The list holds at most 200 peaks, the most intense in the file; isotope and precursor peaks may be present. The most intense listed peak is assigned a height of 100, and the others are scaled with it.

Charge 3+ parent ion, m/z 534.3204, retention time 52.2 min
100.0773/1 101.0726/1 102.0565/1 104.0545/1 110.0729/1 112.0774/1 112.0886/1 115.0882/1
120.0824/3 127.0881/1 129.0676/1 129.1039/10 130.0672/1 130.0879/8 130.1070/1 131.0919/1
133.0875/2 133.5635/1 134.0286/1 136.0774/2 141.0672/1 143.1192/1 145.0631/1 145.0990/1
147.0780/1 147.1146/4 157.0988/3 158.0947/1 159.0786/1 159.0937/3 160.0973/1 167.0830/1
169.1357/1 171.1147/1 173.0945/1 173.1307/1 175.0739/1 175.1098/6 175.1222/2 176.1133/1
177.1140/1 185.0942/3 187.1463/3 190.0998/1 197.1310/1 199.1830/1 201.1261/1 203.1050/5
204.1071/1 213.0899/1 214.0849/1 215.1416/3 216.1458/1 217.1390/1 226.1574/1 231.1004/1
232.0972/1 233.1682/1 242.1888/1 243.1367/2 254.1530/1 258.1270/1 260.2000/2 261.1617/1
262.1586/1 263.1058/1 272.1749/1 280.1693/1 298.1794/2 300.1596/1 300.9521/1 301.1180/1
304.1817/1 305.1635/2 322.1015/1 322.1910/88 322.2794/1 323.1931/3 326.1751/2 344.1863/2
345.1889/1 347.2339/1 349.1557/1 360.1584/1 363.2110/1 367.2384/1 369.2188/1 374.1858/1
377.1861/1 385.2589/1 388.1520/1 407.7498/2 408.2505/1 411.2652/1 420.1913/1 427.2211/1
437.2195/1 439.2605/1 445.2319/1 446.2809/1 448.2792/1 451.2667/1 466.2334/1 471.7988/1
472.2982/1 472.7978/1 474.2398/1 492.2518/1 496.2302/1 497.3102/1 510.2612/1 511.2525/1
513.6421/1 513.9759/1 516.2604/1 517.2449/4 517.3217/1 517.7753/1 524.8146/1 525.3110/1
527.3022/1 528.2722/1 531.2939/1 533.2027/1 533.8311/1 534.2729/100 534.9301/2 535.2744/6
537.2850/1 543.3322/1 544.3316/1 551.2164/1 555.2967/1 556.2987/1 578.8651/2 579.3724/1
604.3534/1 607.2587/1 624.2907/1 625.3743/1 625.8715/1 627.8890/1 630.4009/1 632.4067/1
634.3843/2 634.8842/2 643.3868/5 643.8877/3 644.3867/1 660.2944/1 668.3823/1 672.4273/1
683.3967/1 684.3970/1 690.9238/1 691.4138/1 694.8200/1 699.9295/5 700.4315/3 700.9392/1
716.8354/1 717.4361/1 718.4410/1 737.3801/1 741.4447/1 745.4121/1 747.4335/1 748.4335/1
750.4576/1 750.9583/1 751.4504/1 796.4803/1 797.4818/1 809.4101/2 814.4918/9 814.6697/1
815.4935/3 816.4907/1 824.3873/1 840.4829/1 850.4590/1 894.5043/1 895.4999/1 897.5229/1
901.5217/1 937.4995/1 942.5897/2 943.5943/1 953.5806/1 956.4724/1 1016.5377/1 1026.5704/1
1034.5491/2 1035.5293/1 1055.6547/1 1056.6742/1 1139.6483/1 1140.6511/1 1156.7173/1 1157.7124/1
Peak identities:
129.1039,y1-H2O
814.4918,y7
130.0879,y1-NH3
175.1098,a2
643.3868,y11^2
203.1050,b2
699.9295,y12^2
147.1146,y1
700.4315,y12^2+i
159.0937,immonium W
815.4935,y7+i
185.0942,b2-H2O
643.8877,y11^2+i
578.8651,y10^2
260.2000,y2
344.1863,internal-TIE
407.7498,y7^2
634.3843,y11-H2O^2
942.5897,y8
298.1794,b3-H2O
326.1751,internal-TIE-H2O
634.8842,y11-H2O^2+i
471.7988,y8^2
517.3217,y4
750.4576,y13^2
242.1888,y2-H2O
555.2967,internal-PSIAW
750.9583,y13^2+i
446.2809,y3
102.0565,immonium E
943.5943,y8+i
472.2982,y8^2+i
717.4361,y6
796.4803,y7-H2O
1156.7173,y10
369.2188,internal-PSIA
700.9392,y12^2+2i
408.2505,y7^2+i
644.3867,y11^2+2i
668.3823,internal-PSIAWI
630.4009,y5
691.4138,y12-NH3^2
690.9238,y12-H2O^2
741.4447,y13-H2O^2
130.1070,y1-H2O+i
528.2722,b5-H2O
816.4907,y7+2i
427.2211,b4-H2O
176.1133,a2+i
1157.7124,y10+i
556.2987,internal-PSIAW+i
131.0919,y1-NH3+i
445.2319,b4
160.0973,immonium W+i
797.4818,y7-H2O+i
718.4410,y6+i
204.1071,b2+i
345.1889,internal-TIE+i
472.7978,y8^2+2i
Match: TTIETIKPSIAWIK
Probability correct: 0.99
PTMs: none; Molecular formula: C75H125N17O21; Error: +9.8 ppm; Intensity explained: 27%; Cleavages seen: 12 of 13; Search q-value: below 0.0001; Measured neutral mass: 1599.939 Da; Order taken from the database: T5-I6

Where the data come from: Recorded for this sample: material: bacterial cells; medium: meat simulation medium; time: exponential growth phase. The sample was digested using trypsin. Instrument: Q Exactive HF-X; fragmentation: HCD.